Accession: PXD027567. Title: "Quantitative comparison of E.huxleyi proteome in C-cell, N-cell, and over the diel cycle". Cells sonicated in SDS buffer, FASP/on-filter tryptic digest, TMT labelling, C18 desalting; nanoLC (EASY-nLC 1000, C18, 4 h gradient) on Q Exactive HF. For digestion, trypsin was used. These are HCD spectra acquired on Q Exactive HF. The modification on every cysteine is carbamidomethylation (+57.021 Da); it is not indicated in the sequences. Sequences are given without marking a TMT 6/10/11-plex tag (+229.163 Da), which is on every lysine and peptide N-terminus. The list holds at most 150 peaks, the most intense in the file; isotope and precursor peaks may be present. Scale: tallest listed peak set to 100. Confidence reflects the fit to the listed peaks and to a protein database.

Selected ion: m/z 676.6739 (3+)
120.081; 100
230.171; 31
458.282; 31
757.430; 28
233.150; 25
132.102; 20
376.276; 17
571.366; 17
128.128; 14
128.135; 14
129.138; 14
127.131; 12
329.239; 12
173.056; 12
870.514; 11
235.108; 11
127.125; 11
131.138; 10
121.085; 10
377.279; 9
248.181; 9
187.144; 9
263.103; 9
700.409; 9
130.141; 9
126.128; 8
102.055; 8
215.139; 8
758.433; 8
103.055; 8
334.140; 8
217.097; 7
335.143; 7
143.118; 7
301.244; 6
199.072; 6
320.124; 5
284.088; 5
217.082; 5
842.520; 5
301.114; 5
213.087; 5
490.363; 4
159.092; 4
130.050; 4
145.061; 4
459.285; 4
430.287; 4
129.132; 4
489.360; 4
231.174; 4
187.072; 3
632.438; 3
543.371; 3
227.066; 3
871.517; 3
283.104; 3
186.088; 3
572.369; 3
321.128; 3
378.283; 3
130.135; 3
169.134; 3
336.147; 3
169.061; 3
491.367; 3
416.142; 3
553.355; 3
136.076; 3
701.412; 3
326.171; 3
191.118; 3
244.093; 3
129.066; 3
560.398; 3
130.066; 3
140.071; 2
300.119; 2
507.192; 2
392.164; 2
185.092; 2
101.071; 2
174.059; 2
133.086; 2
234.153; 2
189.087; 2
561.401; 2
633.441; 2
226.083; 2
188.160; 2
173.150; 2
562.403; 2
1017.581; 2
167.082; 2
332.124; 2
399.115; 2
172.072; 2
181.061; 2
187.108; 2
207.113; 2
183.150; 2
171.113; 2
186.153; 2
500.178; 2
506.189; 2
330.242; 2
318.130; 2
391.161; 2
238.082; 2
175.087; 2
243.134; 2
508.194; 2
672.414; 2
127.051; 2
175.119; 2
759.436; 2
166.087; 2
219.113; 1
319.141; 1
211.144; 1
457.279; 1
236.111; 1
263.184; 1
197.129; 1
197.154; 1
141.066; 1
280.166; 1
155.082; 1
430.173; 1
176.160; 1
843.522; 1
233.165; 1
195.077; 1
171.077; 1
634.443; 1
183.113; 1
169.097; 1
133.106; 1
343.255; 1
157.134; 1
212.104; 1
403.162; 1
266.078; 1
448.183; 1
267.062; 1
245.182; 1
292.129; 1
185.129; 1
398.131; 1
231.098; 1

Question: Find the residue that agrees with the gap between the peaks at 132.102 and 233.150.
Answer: The separation is 101.048, consistent with threonine (T) at residue mass 101.048.

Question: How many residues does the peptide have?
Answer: 16 residues in total.

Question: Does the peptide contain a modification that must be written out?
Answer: No, there is none to report.

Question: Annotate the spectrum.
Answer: 132.102 [y1 +L]; 233.150 [y2 +T]; 329.239 [b1 +V]; 458.282 [b2 +E]; 571.366 [b3 +I]; 700.409 [b4 +E]; 757.430 [b5 +G]; 870.514 [b6 +L]; 1017.581 [b7 +F]; 215.139 [y2-18]; 553.355 [b3-18]; 301.244 [a1]; 430.287 [a2]; 543.371 [a3]; 672.414 [a4]; 842.520 [a6]; 143.118 [int. GL-28]; 145.061 [int. DG-28]; 169.061 [int. EG-18]; 171.113 [int. GL]; 173.056 [int. DG]; 186.088 [int. GQ]; 187.072 [int. EG]; 189.087 [int. SE-28]; 199.072 [int. SE-18]; 207.113 [int. FS-28]; 213.087 [int. ET-18]; 217.082 [int. SE]; 217.097 [int. FS-18]; 231.098 [int. ET]; 235.108 [int. FS]; 243.134 [int. EI]; 244.093 [int. QD]; 263.103 [int. FD]; 300.119 [int. SET-18]; 301.114 [int. DGQ]; 318.130 [int. SET]; 320.124 [int. FDG]; 391.161 [int. QDF]; 416.142 [int. DGQD]; 448.183 [int. FDGQ]; 101.071 [imm Q]; 102.055 [imm E]; 120.081 [imm F]; 230.171 [cleaved tag]; 126.128 [tag reporter]; 127.125 [tag reporter]; 127.131 [tag reporter]; 128.128 [tag reporter]; 128.135 [tag reporter]; 129.132 [tag reporter]; 129.138 [tag reporter]; 130.135 [tag reporter]; 130.141 [tag reporter]; 131.138 [tag reporter]; 121.085 [imm F 13C]; 133.106 [y1 13C]; 174.059 [int. DG 13C]; 231.174 [cleaved tag 13C]; 234.153 [y2 13C]; 236.111 [int. FS 13C]; 330.242 [b1 13C]; 459.285 [b2 13C]; 572.369 [b3 13C]; 701.412 [b4 13C]; 758.433 [b5 13C]; 759.436 [b5 13C2]; 843.522 [a6 13C]; 871.517 [b6 13C]

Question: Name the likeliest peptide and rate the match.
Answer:
1) VEIEGLFDGQDFSETL, 99%